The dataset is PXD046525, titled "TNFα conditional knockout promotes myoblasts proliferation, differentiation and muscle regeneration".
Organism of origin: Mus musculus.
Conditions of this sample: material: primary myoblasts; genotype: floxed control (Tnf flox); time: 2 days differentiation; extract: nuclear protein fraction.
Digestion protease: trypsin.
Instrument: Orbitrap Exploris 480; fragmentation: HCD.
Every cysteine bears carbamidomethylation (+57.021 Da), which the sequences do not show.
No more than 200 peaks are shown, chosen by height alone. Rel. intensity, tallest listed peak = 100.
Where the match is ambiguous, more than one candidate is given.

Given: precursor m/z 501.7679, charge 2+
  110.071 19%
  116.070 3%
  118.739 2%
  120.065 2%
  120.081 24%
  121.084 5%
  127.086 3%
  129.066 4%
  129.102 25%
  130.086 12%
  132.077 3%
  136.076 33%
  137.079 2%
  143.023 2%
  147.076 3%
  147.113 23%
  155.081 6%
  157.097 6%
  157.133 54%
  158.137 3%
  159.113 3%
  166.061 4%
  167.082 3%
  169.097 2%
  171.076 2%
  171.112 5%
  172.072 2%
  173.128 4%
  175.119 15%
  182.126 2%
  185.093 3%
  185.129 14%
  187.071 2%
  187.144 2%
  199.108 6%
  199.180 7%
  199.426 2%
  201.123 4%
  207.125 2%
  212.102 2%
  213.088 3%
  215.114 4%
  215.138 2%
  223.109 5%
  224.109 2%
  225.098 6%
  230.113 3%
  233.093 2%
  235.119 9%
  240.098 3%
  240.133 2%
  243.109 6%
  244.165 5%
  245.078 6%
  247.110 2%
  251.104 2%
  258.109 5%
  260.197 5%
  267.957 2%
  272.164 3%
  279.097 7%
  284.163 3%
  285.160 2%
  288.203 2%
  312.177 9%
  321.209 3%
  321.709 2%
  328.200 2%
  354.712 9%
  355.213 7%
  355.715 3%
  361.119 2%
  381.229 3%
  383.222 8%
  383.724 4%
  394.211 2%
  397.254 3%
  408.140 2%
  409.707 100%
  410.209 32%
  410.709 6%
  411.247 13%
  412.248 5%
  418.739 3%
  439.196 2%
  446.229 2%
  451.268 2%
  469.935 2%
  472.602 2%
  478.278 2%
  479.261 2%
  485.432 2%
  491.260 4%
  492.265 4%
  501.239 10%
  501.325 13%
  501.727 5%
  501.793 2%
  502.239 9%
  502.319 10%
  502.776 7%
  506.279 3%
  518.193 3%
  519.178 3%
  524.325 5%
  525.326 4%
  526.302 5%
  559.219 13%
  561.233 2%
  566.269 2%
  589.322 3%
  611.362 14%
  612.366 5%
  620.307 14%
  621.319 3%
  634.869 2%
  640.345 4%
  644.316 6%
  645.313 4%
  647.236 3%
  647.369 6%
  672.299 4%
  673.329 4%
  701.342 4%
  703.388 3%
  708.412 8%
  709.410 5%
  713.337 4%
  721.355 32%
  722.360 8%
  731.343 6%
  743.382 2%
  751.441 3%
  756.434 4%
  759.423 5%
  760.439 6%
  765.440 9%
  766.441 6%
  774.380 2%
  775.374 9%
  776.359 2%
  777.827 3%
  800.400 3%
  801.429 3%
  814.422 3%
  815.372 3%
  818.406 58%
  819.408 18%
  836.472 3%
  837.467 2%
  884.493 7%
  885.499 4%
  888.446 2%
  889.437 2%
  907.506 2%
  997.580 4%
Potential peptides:
#1 AIPTECAIK 99%
Elemental formula: C43H75N11O14S
Calculated mass: 1001.5216 Da
Source protein: Serine/threonine-protein kinase RIO3 (Riok3, Q9DBU3)
Protein positions: 282-290
Residues the ladder does not order: A1-I2
Fragment ions: 147.113 (y1); 260.197 (y2); 491.260 (y4); 620.307 (y5); 721.355 (y6); 818.406 (y7); 409.707 (y7^2); 185.129 (b2); 672.299 (b6); 129.102 (y1-18); 130.086 (y1-17); 800.400 (y7-18); 157.133 (a2); 171.112 (internal PT-28); 199.108 (internal PT); 361.119 (internal ECA); 559.219 (internal PTECA); 158.137 (a2 iso1); 410.209 (y7^2 iso1); 410.709 (y7^2 iso2); 722.360 (y6 iso1); 819.408 (y7 iso1)
Apparently also in the isolation window: QEYDEAGPSIVHR, 3+, precursor 500.91. Ions: 175.119 (y1); 258.109 (b2); 312.177 (y2); 411.247 (y3); 611.362 (y5); 708.412 (y6); 765.440 (y7); 836.472 (y8)